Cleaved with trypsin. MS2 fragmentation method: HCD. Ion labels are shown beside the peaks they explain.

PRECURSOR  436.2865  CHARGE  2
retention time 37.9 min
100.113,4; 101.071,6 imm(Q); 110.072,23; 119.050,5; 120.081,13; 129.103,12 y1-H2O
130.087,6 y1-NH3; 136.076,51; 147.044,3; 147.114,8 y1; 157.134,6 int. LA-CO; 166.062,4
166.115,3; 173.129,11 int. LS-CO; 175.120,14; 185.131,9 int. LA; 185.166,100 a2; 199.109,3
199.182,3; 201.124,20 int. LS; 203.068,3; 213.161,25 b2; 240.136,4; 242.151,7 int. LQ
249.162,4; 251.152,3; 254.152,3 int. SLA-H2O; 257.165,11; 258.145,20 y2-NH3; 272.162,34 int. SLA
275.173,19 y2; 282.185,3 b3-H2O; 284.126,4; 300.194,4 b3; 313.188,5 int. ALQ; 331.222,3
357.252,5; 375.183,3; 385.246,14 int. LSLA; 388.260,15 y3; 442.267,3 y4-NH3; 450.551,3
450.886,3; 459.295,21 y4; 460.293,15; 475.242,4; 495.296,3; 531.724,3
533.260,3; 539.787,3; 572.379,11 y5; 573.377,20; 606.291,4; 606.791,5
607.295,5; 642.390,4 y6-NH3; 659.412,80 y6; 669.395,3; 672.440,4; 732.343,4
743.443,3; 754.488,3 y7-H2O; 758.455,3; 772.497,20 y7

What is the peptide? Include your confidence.
VLSLALQK
Posterior probability: 99%

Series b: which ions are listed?
b2 and b3.

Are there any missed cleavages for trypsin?
Missed sites: 0.